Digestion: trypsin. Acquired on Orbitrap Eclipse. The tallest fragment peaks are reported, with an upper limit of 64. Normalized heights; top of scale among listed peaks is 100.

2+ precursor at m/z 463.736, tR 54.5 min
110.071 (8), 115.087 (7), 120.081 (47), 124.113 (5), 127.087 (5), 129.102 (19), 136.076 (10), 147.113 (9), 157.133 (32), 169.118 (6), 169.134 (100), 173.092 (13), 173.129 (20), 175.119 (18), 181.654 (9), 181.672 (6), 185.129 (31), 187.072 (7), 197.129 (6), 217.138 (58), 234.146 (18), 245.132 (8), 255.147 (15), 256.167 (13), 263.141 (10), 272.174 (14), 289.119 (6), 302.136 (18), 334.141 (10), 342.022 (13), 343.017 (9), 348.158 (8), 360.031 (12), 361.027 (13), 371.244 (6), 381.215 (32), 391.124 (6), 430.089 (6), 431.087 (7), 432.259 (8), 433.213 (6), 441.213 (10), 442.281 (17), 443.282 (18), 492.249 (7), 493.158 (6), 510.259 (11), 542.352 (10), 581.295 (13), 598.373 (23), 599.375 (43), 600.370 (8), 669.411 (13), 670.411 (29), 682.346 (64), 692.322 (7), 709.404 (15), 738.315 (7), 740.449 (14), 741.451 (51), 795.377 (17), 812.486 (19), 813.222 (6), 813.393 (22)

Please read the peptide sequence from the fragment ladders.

The 2+ precursor at m/z 463.736 corresponds to a neutral mass of 925.457 Da.

y ions in order from the C-terminus, measured from water plus a proton (19.018):
y1 147.113: +128.095 = K
y2 234.146: +87.033 = S
y3 381.215: +147.069 = F
y4 510.259: +129.044 = E
y5 581.295: +71.036 = A
y6 682.346: +101.051 = T
y7 813.393: +131.047 = M
Step from the last y ion to MH+: 113.07 = L/I

Matched peptide: LMTAEFSK. Calculated mass: 925.458 Da. The mass differences alone cannot distinguish L from I.

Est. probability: 99%
Assignments: y1 147.113 | y2 234.146 | y3 381.215 | y4 510.259 | y5 581.295 | y6 682.346 | y7 813.393 | b2 245.132 | y1-H2O 129.102 | y4-H2O 492.249 | y7-H2O 795.377 | a2 217.138 | internal-TAE 302.136 | internal-AEF 348.158 | imm F 120.081
Likely co-fragmented peptide: LAAAGVAVPR (2+), giving y1 175.119 | b2 185.129 | b3 256.167 | y2 272.174 | y3 371.244 | y4 442.281 | y6 598.373 | y7 669.411 | y8 740.449